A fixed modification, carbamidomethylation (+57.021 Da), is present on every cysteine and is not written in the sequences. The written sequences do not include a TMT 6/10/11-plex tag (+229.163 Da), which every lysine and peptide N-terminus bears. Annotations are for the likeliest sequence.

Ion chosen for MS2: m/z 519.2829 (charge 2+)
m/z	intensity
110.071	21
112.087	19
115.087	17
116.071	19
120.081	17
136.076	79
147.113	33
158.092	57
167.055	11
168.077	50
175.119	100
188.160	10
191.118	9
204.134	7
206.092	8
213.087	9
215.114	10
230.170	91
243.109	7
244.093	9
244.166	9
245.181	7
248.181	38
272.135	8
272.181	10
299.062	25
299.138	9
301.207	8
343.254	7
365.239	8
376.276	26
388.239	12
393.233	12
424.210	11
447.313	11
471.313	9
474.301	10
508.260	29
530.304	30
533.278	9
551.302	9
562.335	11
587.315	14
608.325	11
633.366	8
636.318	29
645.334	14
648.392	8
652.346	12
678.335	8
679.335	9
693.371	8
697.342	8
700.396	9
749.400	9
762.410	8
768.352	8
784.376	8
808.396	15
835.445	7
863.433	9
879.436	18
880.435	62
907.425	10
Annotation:
  175.119 y1 +R
  530.304 y5
  645.334 y6 +D
  393.233 b1 +Y
  508.260 b2 +D
  636.318 b3 +Q
  749.400 b4 +L
  158.092 y1-NH3
  215.114 y2-NH3
  272.135 y3-NH3
  365.239 a1
  608.325 a3
  112.087 imm R-NH3
  136.076 imm Y
  230.170 intact tag
Top candidate: YDQLGGR (confidence 99%)
Modifications: only the fixed ones
Chemical formula: C42[13C]4H73N12[15N]O14
Precursor error: +0.8 ppm
Explained intensity: 43%
Backbone bonds with an ion: 5 of 6
Protein: WD repeat-containing protein 3 (WDR3, Q9UNX4)
Species: Homo sapiens
Measured neutral mass: 1036.551 Da
Residues the ladder does not order: none

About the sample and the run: Taxon: Homo sapiens. The sample: strain: HEK293; material: cell lysate; treatment: anti-myc co-immunoprecipitation (PMP22 bait); extract: anti-myc immunoprecipitate; method: TMT 6-plex, MudPIT LC-MS/MS. Enzyme used for proteolysis: trypsin. Note that fragmentation was by HCD.